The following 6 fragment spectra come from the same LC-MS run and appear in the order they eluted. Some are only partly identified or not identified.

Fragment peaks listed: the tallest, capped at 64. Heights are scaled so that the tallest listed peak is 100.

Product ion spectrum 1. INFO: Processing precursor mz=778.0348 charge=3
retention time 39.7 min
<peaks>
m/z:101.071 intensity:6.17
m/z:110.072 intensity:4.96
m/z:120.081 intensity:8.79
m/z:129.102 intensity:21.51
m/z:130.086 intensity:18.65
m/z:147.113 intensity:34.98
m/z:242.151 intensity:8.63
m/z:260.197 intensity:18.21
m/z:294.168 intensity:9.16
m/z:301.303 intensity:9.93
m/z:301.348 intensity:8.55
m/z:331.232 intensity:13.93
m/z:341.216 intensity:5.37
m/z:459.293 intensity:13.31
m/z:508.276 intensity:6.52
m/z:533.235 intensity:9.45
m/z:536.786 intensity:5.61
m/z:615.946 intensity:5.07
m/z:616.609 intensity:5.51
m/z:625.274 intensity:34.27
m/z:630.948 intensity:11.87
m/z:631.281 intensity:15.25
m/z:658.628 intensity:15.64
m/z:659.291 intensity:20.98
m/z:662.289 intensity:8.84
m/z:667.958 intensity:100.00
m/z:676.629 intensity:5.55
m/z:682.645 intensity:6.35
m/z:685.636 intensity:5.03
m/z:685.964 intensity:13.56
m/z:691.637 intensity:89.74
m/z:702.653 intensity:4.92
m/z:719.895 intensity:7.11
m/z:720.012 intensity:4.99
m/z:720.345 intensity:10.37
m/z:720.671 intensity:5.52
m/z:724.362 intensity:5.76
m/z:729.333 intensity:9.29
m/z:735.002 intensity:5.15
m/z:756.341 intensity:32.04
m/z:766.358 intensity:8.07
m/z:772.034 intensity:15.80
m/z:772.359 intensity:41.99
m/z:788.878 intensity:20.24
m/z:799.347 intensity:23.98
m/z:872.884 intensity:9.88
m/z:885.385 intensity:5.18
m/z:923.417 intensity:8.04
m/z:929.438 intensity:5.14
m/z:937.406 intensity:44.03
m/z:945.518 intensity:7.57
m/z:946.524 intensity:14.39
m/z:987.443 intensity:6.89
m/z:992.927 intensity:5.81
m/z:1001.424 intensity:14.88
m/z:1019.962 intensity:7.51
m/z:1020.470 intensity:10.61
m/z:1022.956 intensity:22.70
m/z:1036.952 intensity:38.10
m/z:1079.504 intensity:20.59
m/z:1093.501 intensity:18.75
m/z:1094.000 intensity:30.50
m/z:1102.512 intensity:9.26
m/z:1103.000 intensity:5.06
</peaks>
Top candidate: HRAFEDEMSGRSGHFEQAIK
Conf.: good, 90%
Peak identities: 101.071 = imm(Q); 110.072 = imm(H); 120.081 = imm(F); 129.102 = y1-H2O; 130.086 = y1-NH3; 147.113 = y1; 260.197 = y2; 294.168 = b2; 331.232 = y3; 459.293 = y4; 724.362 = y13++; 756.341 = b6; 772.034 = parent-H2O+++; 772.359 = parent-NH3+++; 788.878 = y14++; 799.347 = b14++; 872.884 = b15++; 885.385 = b7; 937.406 = b16++; 992.927 = b17-NH3++; 1001.424 = b17++; 1019.962 = y18++; 1020.470 = y18++ isotope; 1036.952 = b18++; 1093.501 = b19++; 1094.000 = b19++ isotope

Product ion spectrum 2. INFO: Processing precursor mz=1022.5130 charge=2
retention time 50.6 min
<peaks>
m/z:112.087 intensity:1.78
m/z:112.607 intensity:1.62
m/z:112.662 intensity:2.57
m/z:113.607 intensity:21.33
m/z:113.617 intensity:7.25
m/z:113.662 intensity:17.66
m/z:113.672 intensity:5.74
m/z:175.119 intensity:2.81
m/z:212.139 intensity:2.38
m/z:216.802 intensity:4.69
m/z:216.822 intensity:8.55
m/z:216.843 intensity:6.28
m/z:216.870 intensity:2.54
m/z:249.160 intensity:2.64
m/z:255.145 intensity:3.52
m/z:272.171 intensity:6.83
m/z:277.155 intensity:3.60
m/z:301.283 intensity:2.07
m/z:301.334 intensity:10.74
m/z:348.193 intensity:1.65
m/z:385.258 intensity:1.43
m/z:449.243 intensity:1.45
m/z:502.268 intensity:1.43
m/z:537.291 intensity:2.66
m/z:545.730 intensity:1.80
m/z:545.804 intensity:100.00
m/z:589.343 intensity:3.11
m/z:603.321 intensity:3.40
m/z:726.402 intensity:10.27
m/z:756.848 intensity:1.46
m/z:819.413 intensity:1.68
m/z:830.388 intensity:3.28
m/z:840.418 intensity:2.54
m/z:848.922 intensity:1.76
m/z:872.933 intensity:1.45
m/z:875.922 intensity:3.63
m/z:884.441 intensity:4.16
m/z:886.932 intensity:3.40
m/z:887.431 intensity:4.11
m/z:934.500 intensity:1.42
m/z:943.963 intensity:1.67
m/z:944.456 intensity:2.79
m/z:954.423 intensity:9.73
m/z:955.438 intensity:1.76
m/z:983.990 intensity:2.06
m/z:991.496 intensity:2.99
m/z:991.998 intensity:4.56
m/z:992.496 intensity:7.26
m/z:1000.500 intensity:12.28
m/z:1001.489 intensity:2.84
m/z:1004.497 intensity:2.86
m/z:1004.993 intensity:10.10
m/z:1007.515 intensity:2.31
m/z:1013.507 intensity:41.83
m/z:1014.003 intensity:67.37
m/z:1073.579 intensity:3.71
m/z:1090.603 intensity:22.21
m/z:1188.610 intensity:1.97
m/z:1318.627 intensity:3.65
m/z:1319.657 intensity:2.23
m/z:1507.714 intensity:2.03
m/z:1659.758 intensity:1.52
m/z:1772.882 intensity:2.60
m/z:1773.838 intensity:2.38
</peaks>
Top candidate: YLATASTMDHARHGFLPR
Conf.: firm, 99%
Peak identities: 112.087 = imm(R-NH3); 175.119 = y1; 249.160 = a2; 255.145 = y2-NH3; 272.171 = y2; 277.155 = b2; 348.193 = b3; 385.258 = y3; 449.243 = b4; 502.268 = b5-H2O; 537.291 = y9-NH3++; 545.804 = y9++; 589.343 = y5; 603.321 = y10++; 726.402 = y6; 756.848 = b14++; 830.388 = b15++; 840.418 = y15-NH3++; 848.922 = y15++; 875.922 = y16-NH3++; 884.441 = y16++; 886.932 = b16++; 887.431 = b16++ isotope; 954.423 = b9; 1013.507 = parent-H2O++; 1014.003 = parent-NH3++; 1073.579 = y9-NH3; 1090.603 = y9; 1188.610 = y10-NH3; 1318.627 = b12; 1319.657 = y11-NH3; 1507.714 = y13-NH3; 1659.758 = b15; 1772.882 = b16

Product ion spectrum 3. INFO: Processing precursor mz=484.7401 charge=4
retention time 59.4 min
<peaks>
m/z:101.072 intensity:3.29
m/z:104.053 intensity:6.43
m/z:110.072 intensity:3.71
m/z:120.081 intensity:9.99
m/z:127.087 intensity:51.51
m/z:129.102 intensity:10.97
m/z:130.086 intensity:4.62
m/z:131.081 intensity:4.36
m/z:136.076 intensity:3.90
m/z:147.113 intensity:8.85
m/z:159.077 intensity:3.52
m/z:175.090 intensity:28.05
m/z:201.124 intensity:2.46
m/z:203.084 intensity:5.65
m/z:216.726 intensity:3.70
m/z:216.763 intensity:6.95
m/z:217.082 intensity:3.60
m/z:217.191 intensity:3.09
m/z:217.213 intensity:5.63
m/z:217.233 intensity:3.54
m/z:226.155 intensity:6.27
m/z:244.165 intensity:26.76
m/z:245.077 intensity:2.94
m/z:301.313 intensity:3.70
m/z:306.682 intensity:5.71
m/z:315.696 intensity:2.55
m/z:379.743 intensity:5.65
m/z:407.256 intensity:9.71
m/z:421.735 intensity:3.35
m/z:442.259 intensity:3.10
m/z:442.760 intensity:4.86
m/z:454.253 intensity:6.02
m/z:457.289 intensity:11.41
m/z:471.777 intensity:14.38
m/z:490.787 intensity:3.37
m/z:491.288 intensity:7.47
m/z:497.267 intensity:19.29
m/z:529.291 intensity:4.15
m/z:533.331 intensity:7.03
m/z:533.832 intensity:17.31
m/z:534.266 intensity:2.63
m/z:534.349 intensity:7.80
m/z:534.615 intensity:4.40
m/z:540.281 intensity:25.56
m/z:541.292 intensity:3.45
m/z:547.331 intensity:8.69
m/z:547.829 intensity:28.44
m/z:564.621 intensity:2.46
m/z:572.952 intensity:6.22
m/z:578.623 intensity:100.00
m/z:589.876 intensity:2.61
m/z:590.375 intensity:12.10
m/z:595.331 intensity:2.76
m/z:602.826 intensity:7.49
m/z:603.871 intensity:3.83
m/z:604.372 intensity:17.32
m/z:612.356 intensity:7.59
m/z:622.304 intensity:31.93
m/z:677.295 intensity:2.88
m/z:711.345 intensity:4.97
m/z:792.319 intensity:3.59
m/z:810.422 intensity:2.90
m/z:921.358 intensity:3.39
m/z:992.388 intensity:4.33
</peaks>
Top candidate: AMDEERFDEAIQLRGR
Conf.: firm, 99%
Peak identities: 101.072 = imm(Q); 104.053 = imm(M); 120.081 = imm(F); 130.086 = y3+++; 175.090 = a2; 203.084 = b2; 217.082 = internal-DE-CO; 245.077 = internal-DE; 306.682 = y5-NH3++; 407.256 = y7++; 454.253 = y11+++; 471.777 = y8++; 497.267 = y12+++; 529.291 = y9++; 540.281 = y13+++; 578.623 = y14+++; 602.826 = y10++; 612.356 = y5-NH3; 622.304 = y15+++

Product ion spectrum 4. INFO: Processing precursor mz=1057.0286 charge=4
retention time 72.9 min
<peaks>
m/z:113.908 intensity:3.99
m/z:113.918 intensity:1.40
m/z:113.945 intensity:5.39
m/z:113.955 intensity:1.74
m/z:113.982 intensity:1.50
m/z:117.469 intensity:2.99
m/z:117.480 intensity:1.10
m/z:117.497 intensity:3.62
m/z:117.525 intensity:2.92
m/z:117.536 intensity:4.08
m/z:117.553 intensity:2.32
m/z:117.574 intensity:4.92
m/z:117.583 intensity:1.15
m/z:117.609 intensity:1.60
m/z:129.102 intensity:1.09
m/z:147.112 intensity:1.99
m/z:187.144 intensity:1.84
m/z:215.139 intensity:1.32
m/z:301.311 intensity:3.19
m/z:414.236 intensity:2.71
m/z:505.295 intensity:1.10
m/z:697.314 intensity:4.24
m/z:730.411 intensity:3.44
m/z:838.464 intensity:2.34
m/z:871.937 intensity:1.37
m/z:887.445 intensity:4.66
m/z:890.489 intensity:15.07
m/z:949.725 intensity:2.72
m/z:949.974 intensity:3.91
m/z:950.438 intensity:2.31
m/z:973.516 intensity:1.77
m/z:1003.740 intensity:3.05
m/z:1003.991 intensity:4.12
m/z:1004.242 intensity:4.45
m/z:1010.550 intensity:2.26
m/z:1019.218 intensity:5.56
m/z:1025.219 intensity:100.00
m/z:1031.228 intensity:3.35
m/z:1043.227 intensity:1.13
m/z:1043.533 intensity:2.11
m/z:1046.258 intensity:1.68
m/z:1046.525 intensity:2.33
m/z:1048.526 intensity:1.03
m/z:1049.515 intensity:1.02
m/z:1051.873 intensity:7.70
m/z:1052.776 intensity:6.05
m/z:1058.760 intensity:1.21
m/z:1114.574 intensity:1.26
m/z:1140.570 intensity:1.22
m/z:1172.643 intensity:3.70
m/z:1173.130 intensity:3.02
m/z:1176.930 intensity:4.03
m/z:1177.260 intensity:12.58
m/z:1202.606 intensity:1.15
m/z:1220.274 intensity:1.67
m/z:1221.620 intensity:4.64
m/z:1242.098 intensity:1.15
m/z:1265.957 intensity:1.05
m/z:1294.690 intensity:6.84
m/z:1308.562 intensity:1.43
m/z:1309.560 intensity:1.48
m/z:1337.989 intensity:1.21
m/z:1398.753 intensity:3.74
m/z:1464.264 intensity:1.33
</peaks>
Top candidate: TLTDHEPSGIVRVEAHPENNRPIIQIPSSTEGEGSGSWK
Conf.: tentative, 60%
Peak identities: 129.102 = y1-H2O; 147.112 = y1; 187.144 = a2; 215.139 = b2; 697.314 = b6; 871.937 = b16++; 1052.776 = parent-NH3++++; 1176.930 = y33+++; 1177.260 = y33+++ isotope; 1242.098 = y23++; 1308.562 = y13; 1309.560 = y13 isotope

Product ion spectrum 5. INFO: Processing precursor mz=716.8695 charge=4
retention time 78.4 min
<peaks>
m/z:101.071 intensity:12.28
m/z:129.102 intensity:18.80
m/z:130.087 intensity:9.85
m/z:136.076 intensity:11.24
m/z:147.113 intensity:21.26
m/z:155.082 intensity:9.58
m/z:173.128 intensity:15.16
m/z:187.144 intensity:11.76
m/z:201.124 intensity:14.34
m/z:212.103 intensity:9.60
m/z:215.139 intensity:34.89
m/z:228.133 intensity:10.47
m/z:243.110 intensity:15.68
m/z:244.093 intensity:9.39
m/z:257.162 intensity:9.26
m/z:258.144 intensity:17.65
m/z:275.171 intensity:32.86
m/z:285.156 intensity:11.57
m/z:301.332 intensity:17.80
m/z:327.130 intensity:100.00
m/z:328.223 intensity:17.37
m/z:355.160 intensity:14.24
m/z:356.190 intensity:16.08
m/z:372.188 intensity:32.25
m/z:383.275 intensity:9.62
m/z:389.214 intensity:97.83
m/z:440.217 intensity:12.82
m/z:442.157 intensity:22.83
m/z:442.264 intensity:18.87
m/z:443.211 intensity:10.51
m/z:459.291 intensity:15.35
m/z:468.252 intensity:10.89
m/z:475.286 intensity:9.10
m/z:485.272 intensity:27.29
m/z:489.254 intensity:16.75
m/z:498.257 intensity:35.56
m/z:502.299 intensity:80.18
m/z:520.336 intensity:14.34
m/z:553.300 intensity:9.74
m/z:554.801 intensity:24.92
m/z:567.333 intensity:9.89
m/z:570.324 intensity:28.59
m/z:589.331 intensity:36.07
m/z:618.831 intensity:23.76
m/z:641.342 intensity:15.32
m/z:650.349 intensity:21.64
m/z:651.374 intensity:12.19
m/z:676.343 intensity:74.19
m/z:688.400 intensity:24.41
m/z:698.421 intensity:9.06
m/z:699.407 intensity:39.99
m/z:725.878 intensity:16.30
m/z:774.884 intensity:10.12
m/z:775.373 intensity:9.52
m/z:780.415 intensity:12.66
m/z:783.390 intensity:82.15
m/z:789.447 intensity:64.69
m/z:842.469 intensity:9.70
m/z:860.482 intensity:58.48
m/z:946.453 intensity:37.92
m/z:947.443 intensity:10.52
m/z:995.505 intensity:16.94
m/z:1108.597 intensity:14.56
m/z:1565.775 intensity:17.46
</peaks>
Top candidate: RLLHMESQLQDVDPGGDLATVNSQLK
Conf.: fair, 80%
Competing matches: RLLHMESQLQDVDPGGDLATVNSLQK - speculative, 20%
Two adjacent residues could be the other way round.
Peak identities (top candidate): 101.071 = imm(Q); 129.102 = y1-H2O; 130.087 = y1-NH3; 147.113 = y1; 155.082 = internal-PG; 173.128 = internal-TV-CO; 201.124 = internal-TV; 212.103 = internal-PGG; 244.093 = internal-QD; 327.130 = internal-DPGG; 383.275 = b3; 440.217 = internal-PGGDL; 475.286 = y4; 489.254 = b8-H2O++; 498.257 = b8++; 520.336 = b4; 554.801 = b9++; 589.331 = y5; 618.831 = b10++; 641.342 = y13-H2O++; 650.349 = y13++; 651.374 = b5; 676.343 = b11++; 688.400 = y6; 725.878 = b12++; 774.884 = b13-NH3++; 780.415 = b6; 783.390 = b13++; 789.447 = y7; 842.469 = y8-H2O; 860.482 = y8; 946.453 = b17++; 995.505 = b8; 1108.597 = b9; 1565.775 = b13

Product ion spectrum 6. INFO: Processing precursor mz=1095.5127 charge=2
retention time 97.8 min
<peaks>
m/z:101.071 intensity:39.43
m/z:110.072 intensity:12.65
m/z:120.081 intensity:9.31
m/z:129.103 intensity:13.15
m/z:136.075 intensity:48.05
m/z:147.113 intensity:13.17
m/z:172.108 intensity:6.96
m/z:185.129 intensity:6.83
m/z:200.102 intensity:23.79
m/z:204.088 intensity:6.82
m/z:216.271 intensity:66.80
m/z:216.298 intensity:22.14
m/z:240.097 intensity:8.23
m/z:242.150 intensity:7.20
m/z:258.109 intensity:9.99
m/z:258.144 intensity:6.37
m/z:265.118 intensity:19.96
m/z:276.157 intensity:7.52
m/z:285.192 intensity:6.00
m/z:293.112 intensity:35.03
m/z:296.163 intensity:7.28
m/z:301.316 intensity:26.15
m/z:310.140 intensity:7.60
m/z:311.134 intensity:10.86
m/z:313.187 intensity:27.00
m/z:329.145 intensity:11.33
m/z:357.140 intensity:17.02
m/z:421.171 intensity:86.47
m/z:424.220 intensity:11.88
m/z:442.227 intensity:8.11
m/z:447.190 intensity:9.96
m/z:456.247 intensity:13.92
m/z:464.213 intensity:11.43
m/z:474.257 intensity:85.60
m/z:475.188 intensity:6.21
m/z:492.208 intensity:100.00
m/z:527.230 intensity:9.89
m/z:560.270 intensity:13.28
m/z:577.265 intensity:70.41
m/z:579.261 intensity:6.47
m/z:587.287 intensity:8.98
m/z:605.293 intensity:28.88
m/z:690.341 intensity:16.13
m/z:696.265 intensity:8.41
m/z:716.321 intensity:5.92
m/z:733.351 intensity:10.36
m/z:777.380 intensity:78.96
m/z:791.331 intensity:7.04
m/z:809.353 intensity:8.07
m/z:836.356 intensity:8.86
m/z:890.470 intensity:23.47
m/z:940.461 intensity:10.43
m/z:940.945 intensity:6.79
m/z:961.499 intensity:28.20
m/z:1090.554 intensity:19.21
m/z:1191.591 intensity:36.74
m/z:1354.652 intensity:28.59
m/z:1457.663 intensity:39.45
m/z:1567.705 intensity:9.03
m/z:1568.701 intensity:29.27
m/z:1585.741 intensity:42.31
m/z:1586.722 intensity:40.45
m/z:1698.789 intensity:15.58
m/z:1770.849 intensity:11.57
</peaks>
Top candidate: YEQAIQCYTEAISLCPTEK
Conf.: firm, 99%
Peak identities: 101.071 = imm(Q); 129.103 = y1-H2O; 136.075 = imm(Y); 147.113 = y1; 172.108 = internal-QA-CO; 185.129 = internal-AI; 200.102 = internal-QA; 240.097 = internal-EQ-H2O; 242.150 = internal-IQ; 258.109 = internal-EQ; 258.144 = y2-H2O; 265.118 = a2; 276.157 = y2; 293.112 = b2; 311.134 = internal-EQA-H2O; 313.187 = internal-QAI; 329.145 = internal-EQA; 421.171 = b3; 442.227 = internal-EQAI; 456.247 = y4-H2O; 464.213 = a4; 474.257 = y4; 475.188 = b4-NH3; 492.208 = b4; 577.265 = y5; 587.287 = b5-H2O; 605.293 = b5; 690.341 = y6; 716.321 = b6-NH3; 733.351 = b6; 777.380 = y7; 836.356 = b7; 890.470 = y8; 940.461 = y17-H2O++; 940.945 = y17-NH3++; 961.499 = y9; 1090.554 = y10; 1191.591 = y11; 1354.652 = y12; 1457.663 = y13; 1567.705 = y14-H2O; 1568.701 = y14-NH3; 1585.741 = y14; 1698.789 = y15

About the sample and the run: This sample is of Mus musculus origin. Conditions of this sample: strain: C57BL/10J; extract: SDS lysate, MED FASP LysC and trypsin digest. Digestion: trypsin. MS/MS on Q Exactive HF, fragmentation by HCD.